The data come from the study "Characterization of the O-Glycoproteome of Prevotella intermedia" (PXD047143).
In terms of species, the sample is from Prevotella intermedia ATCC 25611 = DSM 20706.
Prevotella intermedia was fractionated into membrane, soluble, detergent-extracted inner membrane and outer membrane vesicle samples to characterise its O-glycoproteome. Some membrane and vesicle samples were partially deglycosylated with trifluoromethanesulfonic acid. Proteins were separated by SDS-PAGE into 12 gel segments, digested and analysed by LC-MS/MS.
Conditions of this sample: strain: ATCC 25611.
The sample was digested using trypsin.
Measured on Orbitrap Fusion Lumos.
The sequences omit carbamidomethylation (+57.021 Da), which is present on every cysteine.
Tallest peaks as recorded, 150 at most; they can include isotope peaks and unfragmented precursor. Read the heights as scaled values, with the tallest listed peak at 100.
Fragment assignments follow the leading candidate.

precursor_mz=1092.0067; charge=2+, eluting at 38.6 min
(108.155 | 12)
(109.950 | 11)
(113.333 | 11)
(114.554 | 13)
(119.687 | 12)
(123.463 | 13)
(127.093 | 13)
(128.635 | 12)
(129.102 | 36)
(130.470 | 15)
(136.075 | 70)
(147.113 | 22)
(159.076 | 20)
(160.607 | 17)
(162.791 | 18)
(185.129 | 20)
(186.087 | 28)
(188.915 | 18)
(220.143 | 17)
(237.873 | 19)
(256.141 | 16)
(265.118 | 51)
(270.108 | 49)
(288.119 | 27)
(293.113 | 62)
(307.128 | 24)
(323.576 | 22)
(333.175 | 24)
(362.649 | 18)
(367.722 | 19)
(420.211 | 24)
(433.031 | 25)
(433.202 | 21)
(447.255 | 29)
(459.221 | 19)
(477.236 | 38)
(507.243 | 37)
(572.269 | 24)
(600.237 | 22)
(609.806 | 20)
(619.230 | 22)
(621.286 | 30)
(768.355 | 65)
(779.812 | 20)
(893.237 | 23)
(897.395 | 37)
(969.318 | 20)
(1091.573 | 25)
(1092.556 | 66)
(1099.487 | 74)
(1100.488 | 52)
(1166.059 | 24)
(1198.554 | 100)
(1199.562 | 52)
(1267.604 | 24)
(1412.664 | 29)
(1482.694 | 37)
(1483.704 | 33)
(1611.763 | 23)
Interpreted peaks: 147.113 y1 | 333.175 y3 | 420.211 y4 | 507.243 y5 | 621.286 y6 | 768.355 y7 | 897.395 y8 | 1099.487 y10 | 1198.554 y11 | 1482.694 y14 | 1611.763 y15 | 159.076 b2 | 288.119 b3 | 572.269 b6 | 129.102 y1-18 | 270.108 b3-18 | 1100.488 y10 13C | 1199.562 y11 13C | 1483.704 y14 13C
Matches:
  ASEVNAEANVVTTEFNSSDAK [99%]
PTMs: none
Formula: C90H143N25O38
Bonds covered: 13 of 20
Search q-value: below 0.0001
Observed mass: 2181.999 Da
Order not shown by the fragments: A1-S2, V4-A6, A8-V10, D19-A20